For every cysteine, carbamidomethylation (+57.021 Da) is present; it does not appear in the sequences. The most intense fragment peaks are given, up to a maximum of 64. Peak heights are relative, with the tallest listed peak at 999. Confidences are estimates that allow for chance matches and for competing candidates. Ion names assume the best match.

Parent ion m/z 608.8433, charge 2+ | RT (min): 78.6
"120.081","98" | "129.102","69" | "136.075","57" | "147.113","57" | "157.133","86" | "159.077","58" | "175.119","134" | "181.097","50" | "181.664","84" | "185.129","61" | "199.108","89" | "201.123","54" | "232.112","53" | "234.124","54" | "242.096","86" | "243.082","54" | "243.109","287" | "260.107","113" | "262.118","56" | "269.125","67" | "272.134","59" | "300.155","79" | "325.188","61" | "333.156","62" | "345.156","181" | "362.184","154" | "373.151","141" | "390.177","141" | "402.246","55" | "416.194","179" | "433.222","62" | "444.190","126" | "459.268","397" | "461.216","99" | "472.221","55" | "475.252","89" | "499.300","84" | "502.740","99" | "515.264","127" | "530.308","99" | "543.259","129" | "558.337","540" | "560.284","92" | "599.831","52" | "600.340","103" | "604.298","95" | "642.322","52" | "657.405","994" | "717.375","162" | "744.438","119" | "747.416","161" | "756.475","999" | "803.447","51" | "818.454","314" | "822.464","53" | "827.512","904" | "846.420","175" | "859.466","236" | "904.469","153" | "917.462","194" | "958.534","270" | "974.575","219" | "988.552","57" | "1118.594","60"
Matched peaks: y1 at 175.119, y3 at 402.246, y4 at 459.268, y5 at 558.337, y6 at 657.405, y7 at 756.475, y8 at 827.512, y9 at 974.575, b3 at 243.109, b4 at 390.177, b5 at 461.216, b6 at 560.284, y2-NH3 at 272.134, b4-NH3 at 373.151, b5-NH3 at 444.190, b6-NH3 at 543.259, b7-NH3 at 642.322, a4 at 362.184, a5 at 433.222, internal NF-CO at 234.124, internal NF at 262.118, internal NFA at 333.156, immonium F at 120.081
First choice: AGNFAVVVGINR 99%
Mods: none | Precursor mass error: -0.3 ppm | Bonds covered: 8 of 11 | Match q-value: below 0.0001 | Organism: Mycobacterium tuberculosis | Neutral mass: 1215.672 Da | Order taken from the database: A1-N3, I10-N11

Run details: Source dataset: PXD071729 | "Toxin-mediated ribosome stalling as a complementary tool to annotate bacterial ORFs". Derived from Mycobacterium tuberculosis H37Rv. Digestion: trypsin. Source instrument: Orbitrap Eclipse.